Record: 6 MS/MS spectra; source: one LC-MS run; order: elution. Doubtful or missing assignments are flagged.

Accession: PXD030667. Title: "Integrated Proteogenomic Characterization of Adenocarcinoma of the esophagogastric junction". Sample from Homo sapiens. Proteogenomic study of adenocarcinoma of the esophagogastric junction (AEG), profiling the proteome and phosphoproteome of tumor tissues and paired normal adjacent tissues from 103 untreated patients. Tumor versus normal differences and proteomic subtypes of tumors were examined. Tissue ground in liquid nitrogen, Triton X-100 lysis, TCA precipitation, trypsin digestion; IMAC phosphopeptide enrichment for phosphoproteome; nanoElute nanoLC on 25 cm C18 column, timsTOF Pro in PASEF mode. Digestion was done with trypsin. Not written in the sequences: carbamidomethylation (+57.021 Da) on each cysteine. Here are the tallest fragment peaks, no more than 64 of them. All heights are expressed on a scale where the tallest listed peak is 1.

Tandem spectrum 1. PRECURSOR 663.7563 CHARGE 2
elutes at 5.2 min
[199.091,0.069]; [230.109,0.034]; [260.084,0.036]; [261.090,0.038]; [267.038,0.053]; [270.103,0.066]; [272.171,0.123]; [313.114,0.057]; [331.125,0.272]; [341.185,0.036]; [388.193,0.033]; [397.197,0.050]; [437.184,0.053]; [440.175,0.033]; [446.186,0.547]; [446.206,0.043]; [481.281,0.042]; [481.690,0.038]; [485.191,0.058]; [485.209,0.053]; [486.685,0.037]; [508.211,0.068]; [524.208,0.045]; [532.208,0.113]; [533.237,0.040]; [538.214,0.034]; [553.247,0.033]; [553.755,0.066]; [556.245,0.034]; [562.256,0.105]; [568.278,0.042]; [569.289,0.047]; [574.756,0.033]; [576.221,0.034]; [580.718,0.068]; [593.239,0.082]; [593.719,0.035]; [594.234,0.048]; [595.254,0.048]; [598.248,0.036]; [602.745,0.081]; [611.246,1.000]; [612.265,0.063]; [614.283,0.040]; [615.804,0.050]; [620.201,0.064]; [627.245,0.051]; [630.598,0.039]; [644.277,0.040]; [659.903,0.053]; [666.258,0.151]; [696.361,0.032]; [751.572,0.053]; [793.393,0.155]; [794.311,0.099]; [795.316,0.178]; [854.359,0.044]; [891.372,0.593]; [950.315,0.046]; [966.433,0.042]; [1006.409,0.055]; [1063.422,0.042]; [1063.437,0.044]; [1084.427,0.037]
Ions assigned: no ion series assigned
Proposed sequence: none found

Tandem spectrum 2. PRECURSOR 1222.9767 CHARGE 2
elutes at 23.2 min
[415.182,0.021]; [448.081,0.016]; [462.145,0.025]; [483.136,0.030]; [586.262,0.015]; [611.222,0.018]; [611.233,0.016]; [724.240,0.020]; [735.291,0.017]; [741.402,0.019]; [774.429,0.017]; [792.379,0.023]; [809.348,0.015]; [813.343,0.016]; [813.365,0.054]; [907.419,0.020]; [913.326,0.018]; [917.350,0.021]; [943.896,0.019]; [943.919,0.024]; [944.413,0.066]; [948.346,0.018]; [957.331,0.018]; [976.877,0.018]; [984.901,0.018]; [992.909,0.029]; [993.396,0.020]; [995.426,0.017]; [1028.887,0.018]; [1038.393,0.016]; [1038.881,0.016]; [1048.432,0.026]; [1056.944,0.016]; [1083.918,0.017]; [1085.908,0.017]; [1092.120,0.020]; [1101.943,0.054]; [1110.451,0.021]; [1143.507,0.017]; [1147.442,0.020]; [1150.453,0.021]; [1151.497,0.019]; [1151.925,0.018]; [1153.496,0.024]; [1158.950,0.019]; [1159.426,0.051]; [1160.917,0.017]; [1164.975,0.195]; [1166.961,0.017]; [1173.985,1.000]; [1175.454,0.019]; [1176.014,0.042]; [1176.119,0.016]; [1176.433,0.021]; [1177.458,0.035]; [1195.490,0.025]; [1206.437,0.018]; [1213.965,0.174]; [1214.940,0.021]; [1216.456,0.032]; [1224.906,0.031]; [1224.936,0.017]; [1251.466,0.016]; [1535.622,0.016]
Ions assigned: no ion series assigned
Proposed sequence: no confident match

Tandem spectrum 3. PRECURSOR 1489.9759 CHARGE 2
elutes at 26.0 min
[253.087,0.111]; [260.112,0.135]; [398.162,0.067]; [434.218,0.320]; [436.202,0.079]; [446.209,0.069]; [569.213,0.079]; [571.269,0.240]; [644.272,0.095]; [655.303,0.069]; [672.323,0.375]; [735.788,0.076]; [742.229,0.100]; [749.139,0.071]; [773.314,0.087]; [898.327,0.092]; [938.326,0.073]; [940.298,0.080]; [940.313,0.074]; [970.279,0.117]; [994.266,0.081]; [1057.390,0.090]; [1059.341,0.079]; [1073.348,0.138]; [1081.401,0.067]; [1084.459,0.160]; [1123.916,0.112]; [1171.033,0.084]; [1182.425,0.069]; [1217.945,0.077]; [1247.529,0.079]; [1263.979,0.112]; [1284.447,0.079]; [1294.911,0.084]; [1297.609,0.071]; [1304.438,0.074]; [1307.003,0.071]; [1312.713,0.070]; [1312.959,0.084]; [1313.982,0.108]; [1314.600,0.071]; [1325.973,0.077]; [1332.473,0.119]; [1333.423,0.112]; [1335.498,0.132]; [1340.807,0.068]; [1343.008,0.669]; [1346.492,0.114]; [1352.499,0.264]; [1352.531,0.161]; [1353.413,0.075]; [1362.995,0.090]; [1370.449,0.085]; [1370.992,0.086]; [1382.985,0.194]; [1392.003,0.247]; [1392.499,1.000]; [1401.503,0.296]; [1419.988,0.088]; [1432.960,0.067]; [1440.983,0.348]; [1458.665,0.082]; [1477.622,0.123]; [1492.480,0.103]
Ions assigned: no ion series assigned
Proposed sequence: none found

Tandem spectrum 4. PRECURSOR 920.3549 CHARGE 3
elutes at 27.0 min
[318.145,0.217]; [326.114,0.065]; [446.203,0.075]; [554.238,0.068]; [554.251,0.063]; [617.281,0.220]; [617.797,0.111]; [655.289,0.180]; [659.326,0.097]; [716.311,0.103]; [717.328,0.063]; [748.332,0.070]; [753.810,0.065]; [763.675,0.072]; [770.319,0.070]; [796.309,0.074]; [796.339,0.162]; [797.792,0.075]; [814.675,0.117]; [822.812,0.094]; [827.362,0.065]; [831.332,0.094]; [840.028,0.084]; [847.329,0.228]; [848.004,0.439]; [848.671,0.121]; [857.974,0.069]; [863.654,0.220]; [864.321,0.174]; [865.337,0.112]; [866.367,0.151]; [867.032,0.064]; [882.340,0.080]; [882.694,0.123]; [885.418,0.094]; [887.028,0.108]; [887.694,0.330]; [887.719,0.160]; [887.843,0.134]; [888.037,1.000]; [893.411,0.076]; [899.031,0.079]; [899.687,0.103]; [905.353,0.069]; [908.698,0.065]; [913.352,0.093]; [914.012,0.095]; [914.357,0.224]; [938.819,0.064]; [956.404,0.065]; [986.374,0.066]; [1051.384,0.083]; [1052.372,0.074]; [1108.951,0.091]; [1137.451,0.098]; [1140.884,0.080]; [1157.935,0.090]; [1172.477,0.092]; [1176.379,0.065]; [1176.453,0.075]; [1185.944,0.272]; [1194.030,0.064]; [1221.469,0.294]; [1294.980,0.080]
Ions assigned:
554.251: y4
655.289: y5 +T
770.319: y6 +D
1185.944: y20^2
1221.469: y21^2 +A
1294.980: y22^2 +M(ox)
863.654: y22^3
318.145: b3 +GLM(ox)
446.203: b5 +AG
659.326: b7 +GR
885.418: b9 +PE
617.281: b12^2 +GQY
822.812: b15^2 +S(ph)ED
796.309: y13-H3PO4^2
1172.477: y21-H3PO4^2
716.311: b14-H3PO4^2
986.374: b18-H2O^2
1176.453: b22-H3PO4^2
887.694: prec-H3PO4^3
914.357: prec-H2O^3
888.037: prec-H3PO4^3 isotope
Proposed sequence: GLM(ox)AGGRPEGQYS(ph)EDEDTDTDEYK, probability 95%
Modifications: oxidation on M3 and phosphorylation on S13
Precursor error: -5.8 ppm

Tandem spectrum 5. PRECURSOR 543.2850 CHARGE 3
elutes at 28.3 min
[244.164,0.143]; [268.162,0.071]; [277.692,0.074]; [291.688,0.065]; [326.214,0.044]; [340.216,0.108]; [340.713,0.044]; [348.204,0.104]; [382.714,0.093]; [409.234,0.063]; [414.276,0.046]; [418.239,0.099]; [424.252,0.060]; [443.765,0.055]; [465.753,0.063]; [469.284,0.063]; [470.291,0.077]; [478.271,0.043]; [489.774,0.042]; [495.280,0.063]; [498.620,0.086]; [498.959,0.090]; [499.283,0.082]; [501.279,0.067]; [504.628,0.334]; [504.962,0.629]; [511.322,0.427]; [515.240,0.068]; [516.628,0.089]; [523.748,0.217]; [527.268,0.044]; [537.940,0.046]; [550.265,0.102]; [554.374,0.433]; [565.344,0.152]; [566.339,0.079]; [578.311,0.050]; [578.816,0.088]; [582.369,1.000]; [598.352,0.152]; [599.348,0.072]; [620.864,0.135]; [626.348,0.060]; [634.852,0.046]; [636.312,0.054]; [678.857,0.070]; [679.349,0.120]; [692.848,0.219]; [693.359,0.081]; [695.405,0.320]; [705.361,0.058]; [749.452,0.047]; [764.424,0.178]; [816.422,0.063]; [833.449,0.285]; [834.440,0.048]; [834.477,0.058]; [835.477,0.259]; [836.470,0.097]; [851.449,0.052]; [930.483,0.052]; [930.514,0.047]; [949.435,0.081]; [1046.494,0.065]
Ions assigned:
244.164: y2 +PK
511.322: y5 +PGL
598.352: y6 +S
695.405: y7 +P
348.204: y7^2
949.435: y9 +SS(ph)
1046.494: y10 +P
523.748: y10^2
469.284: b4
582.369: b5 +L
291.688: b5^2
340.216: b6^2 +P
636.312: b12^2
692.848: b13^2 +L
764.424: y8-H3PO4
382.714: y8-H3PO4^2
851.449: y9-H3PO4
515.240: y10-NH3^2
565.344: b5-NH3
835.477: b8-H3PO4
418.239: b8-H3PO4^2
550.265: b10-H2O^2
554.374: a5
268.162: internal-PGL
Proposed sequence: KRPSLPSS(ph)PSPGLPK, probability 90%; alternatively KRPSLPS(ph)SPSPGLPK, probability 10%
The doubt is over which residue is modified.
Modifications: phosphorylation on S8
Precursor error: -10.0 ppm

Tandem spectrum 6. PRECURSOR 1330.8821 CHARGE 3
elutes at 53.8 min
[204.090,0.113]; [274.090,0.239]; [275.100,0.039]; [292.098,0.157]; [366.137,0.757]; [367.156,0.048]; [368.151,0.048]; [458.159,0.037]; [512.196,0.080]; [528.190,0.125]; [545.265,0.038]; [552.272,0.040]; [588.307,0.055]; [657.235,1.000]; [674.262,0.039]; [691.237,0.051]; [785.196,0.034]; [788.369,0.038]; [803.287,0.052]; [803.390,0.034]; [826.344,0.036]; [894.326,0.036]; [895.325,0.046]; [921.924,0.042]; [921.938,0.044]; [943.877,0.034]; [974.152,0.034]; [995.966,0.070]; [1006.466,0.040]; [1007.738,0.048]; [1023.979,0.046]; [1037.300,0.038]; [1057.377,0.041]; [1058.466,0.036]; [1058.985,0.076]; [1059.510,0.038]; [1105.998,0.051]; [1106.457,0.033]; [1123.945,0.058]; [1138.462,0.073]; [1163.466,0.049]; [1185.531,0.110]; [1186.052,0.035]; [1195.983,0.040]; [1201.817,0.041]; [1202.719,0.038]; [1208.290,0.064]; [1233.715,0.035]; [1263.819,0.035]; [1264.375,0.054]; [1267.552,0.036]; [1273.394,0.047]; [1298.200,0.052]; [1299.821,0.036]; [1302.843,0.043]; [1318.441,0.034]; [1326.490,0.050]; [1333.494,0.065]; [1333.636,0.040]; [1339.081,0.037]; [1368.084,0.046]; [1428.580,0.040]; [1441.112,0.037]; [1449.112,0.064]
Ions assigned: no ion series assigned
Proposed sequence: not identified